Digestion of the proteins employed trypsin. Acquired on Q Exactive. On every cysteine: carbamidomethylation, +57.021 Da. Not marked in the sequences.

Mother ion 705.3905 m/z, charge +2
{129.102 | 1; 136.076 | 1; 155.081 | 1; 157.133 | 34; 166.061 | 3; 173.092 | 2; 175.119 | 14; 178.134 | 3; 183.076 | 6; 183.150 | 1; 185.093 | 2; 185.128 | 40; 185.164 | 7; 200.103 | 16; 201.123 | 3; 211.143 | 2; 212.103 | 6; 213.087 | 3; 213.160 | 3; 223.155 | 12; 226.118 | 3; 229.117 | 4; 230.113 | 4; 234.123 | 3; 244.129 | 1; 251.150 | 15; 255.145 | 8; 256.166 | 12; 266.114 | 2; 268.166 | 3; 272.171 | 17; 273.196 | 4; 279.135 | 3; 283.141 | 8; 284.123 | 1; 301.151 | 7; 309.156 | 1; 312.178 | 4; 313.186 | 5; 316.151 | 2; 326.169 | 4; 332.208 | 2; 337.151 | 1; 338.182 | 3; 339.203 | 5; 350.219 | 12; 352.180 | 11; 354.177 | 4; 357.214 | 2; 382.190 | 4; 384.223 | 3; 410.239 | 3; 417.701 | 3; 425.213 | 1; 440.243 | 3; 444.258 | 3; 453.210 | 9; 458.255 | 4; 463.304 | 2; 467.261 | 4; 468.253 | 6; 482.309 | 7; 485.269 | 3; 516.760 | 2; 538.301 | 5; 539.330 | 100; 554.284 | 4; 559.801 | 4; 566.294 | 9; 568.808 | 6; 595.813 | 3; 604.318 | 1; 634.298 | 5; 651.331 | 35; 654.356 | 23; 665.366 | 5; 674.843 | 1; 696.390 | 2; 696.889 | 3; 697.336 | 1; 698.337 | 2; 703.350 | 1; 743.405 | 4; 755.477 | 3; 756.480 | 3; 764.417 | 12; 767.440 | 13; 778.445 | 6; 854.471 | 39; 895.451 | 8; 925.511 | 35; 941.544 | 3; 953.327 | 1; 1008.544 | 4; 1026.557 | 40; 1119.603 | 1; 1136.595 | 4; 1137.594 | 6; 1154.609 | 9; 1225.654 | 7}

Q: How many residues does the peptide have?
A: Residue count: 14.

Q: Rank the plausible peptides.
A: ALAQTASLDGPLPR
Certainty: 99%
Lower-ranked matches: n/a

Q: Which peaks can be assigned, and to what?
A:
- GP internal, 155.081
- a2, 157.133
- TA internal, 173.092
- y1, 175.119
- PL-CO internal, 183.150
- b2, 185.128
- AQ internal, 200.103
- SL internal, 201.123
- PL internal, 211.143
- QT-H2O internal, 212.103
- LD internal, 229.117
- QT internal, 230.113
- y2-NH3, 255.145
- b3, 256.166
- GPL internal, 268.166
- y2, 272.171
- AQT-H2O internal, 283.141
- AQT internal, 301.151
- LAQ internal, 313.186
- SLD internal, 316.151
- b4, 384.223
- b5-H2O, 467.261
- y4, 482.309
- b5, 485.269
- b6-H2O, 538.301
- y5, 539.330
- y11-H2O++, 568.808
- y6, 654.356
- parent-H2O++, 696.390
- parent-H2O++ isotope, 696.889
- y7, 767.440
- y8, 854.471
- y9, 925.511
- y10-H2O, 1008.544
- y10, 1026.557
- y11-H2O, 1136.595
- y11-NH3, 1137.594
- y11, 1154.609
- y12, 1225.654

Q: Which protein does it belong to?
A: Probable 1,4-alpha-glucan branching enzyme Rv3031 (Rv3031, P9WQ27), residues 431 to 444.

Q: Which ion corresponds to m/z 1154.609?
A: m/z 1154.609 corresponds to y11, i.e. the last 11 residues (QTASLDGPLPR), charge 1+.